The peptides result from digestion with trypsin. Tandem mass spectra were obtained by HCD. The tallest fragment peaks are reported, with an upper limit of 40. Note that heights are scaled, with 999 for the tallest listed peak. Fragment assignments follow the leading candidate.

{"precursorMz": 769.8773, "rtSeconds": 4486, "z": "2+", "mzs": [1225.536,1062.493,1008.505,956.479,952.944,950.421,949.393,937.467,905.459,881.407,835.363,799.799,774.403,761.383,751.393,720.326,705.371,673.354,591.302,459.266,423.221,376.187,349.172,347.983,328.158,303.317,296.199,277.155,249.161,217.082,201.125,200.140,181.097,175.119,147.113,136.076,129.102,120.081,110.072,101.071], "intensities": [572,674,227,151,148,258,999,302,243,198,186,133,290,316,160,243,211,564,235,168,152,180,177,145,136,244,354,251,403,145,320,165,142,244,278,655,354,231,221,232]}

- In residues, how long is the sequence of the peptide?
  Its length is 13 residues.

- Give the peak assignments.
  175.119 [y1], 376.187 [y3], 720.326 [y6], 835.363 [y7], 949.393 [y8], 1225.536 [y10], 201.125 [b2], 1062.493 [b9], 296.199 [b3-H2O], 459.266 [b4-H2O], 249.161 [internal IY-CO], 277.155 [internal IY], 136.076 [imm(Y)]

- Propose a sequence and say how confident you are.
  LSIYLNDENTNSR (99%)

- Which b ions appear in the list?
  b2 and b9.

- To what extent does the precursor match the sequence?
  From the calculated m/z, 769.8759, an error of +1.8 ppm follows.

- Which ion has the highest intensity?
  The ion y8 accounts for m/z 949.393: the last 8 residues (NDENTNSR), charge 1+.

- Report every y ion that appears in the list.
  y1, y3, y6, y7, y8 and y10.